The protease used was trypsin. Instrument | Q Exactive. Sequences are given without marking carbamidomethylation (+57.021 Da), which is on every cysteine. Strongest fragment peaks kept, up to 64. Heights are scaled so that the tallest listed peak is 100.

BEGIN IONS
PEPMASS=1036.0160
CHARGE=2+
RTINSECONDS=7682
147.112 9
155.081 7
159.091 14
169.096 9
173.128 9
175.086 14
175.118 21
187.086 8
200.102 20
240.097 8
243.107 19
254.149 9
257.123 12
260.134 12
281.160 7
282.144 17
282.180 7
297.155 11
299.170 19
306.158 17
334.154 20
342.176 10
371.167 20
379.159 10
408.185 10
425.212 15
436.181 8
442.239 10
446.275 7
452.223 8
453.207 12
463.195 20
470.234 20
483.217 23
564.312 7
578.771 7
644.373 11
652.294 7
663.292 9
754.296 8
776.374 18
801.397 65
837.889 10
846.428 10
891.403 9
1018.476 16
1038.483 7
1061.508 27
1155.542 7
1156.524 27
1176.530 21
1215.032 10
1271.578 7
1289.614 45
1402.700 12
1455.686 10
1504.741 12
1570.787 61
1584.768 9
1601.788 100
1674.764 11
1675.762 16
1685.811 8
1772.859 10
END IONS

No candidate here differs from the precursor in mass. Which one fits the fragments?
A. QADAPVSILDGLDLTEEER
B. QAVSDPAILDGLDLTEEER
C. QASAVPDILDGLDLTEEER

Chosen: B (QAVSDPAILDGLDLTEEER).

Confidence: high, 99%
Peak annotations: 175.118: y_1, 200.102: b_2, 281.160: b_3-H2O, 282.144: b_3-NH3, 282.180: internal PAI, 299.170: b_3, 483.217: b_5-H2O, 652.294: b_7-NH3, 663.292: y_5, 776.374: y_6, 891.403: y_7, 1061.508: y_9, 1176.530: y_10, 1289.614: y_11, 1402.700: y_12, 1570.787: y_14, 1685.811: y_15, 1772.859: y_16
Further peaks fit a co-eluting peptide: FWEVISDEHGIDPTGTYHGDSDLQLDR/3 at m/z 1034.81, with 334.154: b_2, 463.195: b_3, 644.373: y_5, 846.428: y_7, 1018.476: y_9, 1155.542: y_10, 1674.764: y_15